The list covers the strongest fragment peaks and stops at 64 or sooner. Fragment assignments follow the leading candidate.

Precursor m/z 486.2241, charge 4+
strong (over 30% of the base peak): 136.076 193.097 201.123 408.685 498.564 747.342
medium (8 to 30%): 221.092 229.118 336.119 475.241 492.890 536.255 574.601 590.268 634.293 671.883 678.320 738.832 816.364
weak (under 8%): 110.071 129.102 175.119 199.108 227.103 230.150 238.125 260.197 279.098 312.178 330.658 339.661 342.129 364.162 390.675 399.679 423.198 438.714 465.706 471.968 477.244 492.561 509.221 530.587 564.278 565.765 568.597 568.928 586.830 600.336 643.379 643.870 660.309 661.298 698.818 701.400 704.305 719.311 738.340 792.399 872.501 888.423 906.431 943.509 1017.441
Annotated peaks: immonium H (110.071), immonium Y (136.076), y1 (175.119), a2 (193.097), internal-PE-CO (199.108), internal-IS (201.123), b2 (221.092), internal-PE (227.103), internal-DL (229.118), y3++ (238.125), internal-YD (279.098), y2 (312.178), b3 (336.119), internal-PED (342.129), internal-PEH (364.162), y6-H2O++ (399.679), y6++ (408.685), y10+++ (423.198), y7++ (465.706), y15++++ (471.968), y3 (475.241), internal-LPEH (477.244), y12+++ (498.564), y8++ (509.221), y13+++ (536.255), internal-PEHIS (564.278), y9++ (565.765), y14+++ (574.601), y4 (590.268), y10++ (634.293), internal-PEHISN (678.320), y11++ (698.818), y5 (719.311), y12-H2O++ (738.340), y12-NH3++ (738.832), y12++ (747.342), y6 (816.364), y8 (1017.441)
Interpretation: GYDLPEHISNPEDYHR
Reliability: 0.99
Mods: none
Molecular formula: C85H120N24O29
Monoisotopic mass: 1940.8653 Da
Mass error: +1.0 ppm
Share of listed intensity explained: 83%
Cleavages seen: 15 of 15

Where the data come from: Sample details: run type: standard. Fragmentation | HCD. Sample: chemically synthesised peptides.